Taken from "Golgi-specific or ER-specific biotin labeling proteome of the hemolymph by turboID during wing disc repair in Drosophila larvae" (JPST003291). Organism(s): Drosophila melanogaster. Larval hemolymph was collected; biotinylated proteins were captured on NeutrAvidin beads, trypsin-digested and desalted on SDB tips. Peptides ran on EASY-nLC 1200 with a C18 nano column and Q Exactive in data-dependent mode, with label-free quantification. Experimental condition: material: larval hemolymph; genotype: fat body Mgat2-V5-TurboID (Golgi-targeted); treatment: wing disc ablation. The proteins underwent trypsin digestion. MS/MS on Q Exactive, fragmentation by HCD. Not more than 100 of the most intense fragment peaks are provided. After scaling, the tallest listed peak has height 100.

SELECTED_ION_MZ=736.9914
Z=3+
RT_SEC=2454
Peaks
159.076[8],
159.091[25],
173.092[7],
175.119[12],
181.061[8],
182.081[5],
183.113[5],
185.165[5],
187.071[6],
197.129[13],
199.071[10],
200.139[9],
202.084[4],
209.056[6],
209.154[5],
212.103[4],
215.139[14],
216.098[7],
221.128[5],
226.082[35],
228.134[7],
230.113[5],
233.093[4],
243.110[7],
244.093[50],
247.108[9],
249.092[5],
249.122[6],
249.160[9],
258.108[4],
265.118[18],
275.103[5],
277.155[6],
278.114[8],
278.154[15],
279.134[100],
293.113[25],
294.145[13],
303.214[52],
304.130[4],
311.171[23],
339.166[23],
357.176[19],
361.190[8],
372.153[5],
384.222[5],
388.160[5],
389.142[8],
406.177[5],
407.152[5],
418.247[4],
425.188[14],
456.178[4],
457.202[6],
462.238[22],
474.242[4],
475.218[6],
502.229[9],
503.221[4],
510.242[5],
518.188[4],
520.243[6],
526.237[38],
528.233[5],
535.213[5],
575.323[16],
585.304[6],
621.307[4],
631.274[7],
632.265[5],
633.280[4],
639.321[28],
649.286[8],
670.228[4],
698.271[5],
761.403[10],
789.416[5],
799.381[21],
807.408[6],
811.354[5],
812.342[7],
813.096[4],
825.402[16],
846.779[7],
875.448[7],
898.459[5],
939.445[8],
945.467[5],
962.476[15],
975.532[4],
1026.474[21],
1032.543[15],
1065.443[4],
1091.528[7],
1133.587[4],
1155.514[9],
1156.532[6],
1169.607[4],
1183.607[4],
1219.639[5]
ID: ENIYEYNQESNWLTM[Oxidation]MK [likely]; ENIYEYNQESNWLTMM[Oxidation]K [unlikely]
Source protein: Larval serum protein 1 alpha chain (Lsp1alpha, P11995)
Position in protein: 274-290
Organism: Drosophila melanogaster
Assigned peaks for the first candidate: 159.091 [immonium W]; 216.098 [a(2)]; 226.082 [b(2)-H2O]; 244.093 [b(2)]; 278.154 [y(2)]; 339.166 [b(3)-H2O]; 357.176 [b(3)]; 361.190 [y(3)-CH4SO]; 372.153 [int. NQE]; 388.160 [int. SNW]; 425.188 [y(3)]; 456.178 [int. YEY]; 462.238 [y(4)-CH4SO]; 502.229 [b(4)-H2O]; 520.243 [b(4)]; 526.237 [y(4)]; 535.213 [int. EYNQ]; 575.323 [y(5)-CH4SO]; 621.307 [y(5)-H2O]; 631.274 [b(5)-H2O]; 633.280 [y(10)-H2O²⁺]; 639.321 [y(5)]; 649.286 [b(5)]; 761.403 [y(6)-CH4SO]; 812.342 [b(6)]; 825.402 [y(6)]; 875.448 [y(7)-CH4SO]; 939.445 [y(7)]; 962.476 [y(8)-CH4SO]; 1026.474 [y(8)]; 1155.514 [y(9)]